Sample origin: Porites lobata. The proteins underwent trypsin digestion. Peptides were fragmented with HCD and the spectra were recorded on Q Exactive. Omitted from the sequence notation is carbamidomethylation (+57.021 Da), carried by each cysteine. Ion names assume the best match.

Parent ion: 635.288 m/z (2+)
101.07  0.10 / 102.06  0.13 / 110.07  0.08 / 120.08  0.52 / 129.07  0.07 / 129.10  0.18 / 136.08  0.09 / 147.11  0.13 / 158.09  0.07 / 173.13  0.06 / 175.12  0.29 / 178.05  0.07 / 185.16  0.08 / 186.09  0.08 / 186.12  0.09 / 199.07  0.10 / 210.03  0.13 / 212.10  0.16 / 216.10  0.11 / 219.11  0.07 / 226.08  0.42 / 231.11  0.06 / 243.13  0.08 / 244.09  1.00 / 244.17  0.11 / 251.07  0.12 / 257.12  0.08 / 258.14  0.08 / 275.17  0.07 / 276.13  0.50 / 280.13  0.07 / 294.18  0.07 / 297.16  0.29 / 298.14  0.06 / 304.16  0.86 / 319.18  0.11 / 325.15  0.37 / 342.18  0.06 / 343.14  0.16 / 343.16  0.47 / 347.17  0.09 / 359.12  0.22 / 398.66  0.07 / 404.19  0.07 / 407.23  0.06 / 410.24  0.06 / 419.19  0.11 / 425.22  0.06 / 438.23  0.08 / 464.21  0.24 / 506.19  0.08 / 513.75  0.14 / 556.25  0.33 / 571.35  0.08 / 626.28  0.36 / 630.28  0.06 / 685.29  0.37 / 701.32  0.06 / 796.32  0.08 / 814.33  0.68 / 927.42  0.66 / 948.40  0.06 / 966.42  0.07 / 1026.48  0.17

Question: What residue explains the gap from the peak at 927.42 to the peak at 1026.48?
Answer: gap=99.06; residue=valine (V); residue mass=99.07

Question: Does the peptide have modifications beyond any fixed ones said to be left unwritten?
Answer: Modifications to report: none.

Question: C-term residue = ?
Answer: R, that is, arginine.

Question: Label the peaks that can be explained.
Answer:
m/z 175.12: y_1
m/z 304.16: y_2
m/z 419.19: y_3
m/z 556.25: y_4
m/z 685.29: y_5
m/z 814.33: y_6
m/z 927.42: y_7
m/z 464.21: y_7++
m/z 1026.48: y_8
m/z 513.75: y_8++
m/z 244.09: b_2
m/z 343.16: b_3
m/z 966.42: b_8
m/z 158.09: y_1-NH3
m/z 796.32: y_6-H2O
m/z 398.66: y_6-H2O++
m/z 226.08: b_2-H2O
m/z 325.15: b_3-H2O
m/z 438.23: b_4-H2O
m/z 948.40: b_8-H2O
m/z 102.06: a_1
m/z 216.10: a_2
m/z 626.28: p-H2O++
m/z 243.13: internal LE
m/z 110.07: imm. H

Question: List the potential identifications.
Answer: ENVLEEHDER - 99%